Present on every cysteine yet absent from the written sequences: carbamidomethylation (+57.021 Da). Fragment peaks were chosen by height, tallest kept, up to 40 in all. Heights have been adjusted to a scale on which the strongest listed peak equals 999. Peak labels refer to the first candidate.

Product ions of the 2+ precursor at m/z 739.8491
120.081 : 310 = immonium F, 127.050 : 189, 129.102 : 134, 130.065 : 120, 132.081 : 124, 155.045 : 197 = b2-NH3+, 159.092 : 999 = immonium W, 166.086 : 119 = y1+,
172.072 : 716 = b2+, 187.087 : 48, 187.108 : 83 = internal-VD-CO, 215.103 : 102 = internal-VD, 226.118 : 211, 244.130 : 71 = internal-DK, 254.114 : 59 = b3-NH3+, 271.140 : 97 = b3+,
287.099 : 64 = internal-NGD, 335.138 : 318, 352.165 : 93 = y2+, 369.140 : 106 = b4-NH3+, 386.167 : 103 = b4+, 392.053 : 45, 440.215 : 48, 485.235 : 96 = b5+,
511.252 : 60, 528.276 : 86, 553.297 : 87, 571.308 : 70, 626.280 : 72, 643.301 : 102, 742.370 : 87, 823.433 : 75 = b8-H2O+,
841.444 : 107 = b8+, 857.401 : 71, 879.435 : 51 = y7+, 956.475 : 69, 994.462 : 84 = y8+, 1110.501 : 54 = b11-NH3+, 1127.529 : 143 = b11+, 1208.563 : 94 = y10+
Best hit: GNVDVDKLNGDWF
Confidence: 0.99
Also possible: nothing close
PTMs: none; Chemical formula: C66H95N17O22; Explained intensity: 66%; Bond coverage: 8 of 12; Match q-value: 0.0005; Protein match: Alpha-2u globulin (Mup5, Q9JJI2); Protein positions: 27-39; Protein's organism: Rattus norvegicus; Termini: one end was not made by the enzyme; Residues whose order the peaks leave open: G1-N2, K7-L8, N9-D11

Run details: The material is from Rattus norvegicus. Protein digestion was performed with trypsin.